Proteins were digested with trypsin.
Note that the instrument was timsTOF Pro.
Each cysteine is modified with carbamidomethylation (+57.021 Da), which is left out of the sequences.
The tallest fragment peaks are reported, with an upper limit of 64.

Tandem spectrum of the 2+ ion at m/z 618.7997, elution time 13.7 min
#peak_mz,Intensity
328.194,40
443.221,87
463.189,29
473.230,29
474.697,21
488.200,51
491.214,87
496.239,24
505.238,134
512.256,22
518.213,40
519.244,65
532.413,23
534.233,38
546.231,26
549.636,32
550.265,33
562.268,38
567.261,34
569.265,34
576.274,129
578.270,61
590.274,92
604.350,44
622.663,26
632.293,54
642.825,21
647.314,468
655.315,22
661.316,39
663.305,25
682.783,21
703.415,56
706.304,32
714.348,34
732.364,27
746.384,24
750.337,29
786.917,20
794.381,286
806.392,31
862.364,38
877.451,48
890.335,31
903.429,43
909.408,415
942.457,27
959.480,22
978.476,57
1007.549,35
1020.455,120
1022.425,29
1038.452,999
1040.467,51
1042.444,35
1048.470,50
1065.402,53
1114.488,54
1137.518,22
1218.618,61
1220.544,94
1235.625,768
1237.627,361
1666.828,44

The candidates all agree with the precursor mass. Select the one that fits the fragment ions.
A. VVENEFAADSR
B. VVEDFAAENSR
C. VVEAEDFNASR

B, that is, VVEDFAAENSR. b and y ions matched: 5 for A, 11 for B and 4 for C.

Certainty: confident
Explained peaks:
mz,ion
1038.452,y_9
647.314,y_6
909.408,y_8
794.381,y_7
505.238,y_4
576.274,y_5
1020.455,y_9-18
443.221,b_4
491.214,int. VEDF
661.316,b_6
569.265,y_10^2
714.348,b_7-18
732.364,b_7
1137.518,y_10